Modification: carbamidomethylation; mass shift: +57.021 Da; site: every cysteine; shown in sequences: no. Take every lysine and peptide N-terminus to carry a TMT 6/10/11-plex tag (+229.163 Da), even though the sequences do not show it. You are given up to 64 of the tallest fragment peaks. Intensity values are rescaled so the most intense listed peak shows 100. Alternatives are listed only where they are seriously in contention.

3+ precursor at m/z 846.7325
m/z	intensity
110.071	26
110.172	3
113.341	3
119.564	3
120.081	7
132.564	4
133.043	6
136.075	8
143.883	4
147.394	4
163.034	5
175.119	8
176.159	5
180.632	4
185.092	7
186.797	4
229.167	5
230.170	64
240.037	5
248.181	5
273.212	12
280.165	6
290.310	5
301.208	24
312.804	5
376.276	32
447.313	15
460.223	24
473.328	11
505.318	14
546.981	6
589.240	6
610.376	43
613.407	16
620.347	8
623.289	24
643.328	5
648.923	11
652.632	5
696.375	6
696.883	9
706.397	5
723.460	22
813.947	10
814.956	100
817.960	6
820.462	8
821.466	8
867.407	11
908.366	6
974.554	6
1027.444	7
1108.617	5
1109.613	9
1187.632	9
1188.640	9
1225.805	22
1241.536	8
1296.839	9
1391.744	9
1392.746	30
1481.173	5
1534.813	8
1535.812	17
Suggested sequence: DDYPFCVDCYNHLYAK, probability 99%
Chemical formula: C109[13C]8H166N24[15N]2O33S2
Mass error: -0.2 ppm
Explained intensity: 39%
Backbone bonds with an ion: 10 of 15
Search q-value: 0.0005
Source protein: Four and a half LIM domains protein 5 (FHL5, A0ABI7WVK2)
Location: 219-234
Residues whose order the peaks leave open: D1-D2, P4-F5, V7-D8, C9-Y10, N11-H12
Fragment matches: 110.071 [Imm-H]; 120.081 [Imm-F]; 133.043 [Imm-C(cam)]; 136.075 [Imm-Y]; 230.170 [tag ion]; 376.276 [y1]; 447.313 [y2]; 460.223 [b2]; 610.376 [y3]; 623.289 [b3]; 723.460 [y4]; 867.407 [b5]; 908.366 [b12²⁺]; 974.554 [y6]; 1027.444 [b6]; 1241.536 [b8]

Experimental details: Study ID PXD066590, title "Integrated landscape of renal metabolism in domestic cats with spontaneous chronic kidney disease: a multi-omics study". Sampled organism(s): Felis catus. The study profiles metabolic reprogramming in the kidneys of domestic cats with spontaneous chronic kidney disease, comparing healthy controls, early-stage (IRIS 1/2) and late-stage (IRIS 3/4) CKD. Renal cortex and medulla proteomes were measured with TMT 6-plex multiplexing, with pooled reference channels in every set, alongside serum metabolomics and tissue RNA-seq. Sample details: material: kidney medulla. The digestion used trypsin. Note that the instrument was Orbitrap Fusion Lumos.